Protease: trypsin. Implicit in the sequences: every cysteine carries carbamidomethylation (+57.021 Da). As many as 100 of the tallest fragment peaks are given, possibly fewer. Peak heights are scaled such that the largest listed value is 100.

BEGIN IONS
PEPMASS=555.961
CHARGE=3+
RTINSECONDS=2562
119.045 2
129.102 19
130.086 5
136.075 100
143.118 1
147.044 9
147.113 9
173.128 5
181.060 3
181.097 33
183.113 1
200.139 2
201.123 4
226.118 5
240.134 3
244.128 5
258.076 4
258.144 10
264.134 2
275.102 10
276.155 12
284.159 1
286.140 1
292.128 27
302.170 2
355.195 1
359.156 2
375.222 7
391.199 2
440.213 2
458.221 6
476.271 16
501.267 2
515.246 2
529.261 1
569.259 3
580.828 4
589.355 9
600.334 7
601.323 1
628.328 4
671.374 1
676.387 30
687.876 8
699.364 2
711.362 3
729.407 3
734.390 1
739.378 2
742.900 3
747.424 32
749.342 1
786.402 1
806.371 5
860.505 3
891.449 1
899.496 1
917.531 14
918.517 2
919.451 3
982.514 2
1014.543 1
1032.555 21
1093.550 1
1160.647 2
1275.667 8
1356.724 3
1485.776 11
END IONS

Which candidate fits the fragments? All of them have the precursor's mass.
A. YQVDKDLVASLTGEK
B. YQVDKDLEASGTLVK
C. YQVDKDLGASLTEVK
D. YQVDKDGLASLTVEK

Answer: D (YQVDKDGLASLTVEK). Matched b and y ions by option: 11 for A, 10 for B, 16 for C and 19 for D.

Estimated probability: 99%
Fragment annotation: 129.102: y(1)-H2O; 130.086: y(1)-NH3; 136.075: immonium Y; 147.113: y(1); 173.128: internal-SL-CO; 183.113: internal-SL-H2O; 201.123: internal-SL; 244.128: internal-DK; 258.144: y(2)-H2O; 264.134: a(2); 275.102: b(2)-NH3; 276.155: y(2); 284.159: internal-SLT-H2O; 286.140: internal-DGL; 292.128: b(2); 302.170: internal-SLT; 359.156: internal-DKD; 375.222: y(3); 391.199: b(3); 458.221: internal-VDKD; 476.271: y(4); 580.828: y(11)++; 589.355: y(5); 676.387: y(6); 687.876: y(13)++; 729.407: y(7)-H2O; 742.900: y(14)-H2O++; 747.424: y(7); 749.342: b(6); 806.371: b(7); 860.505: y(8); 917.531: y(9); 919.451: b(8); 1014.543: y(10)-H2O; 1032.555: y(10); 1160.647: y(11); 1275.667: y(12); 1356.724: y(13)-H2O; 1485.776: y(14)-NH3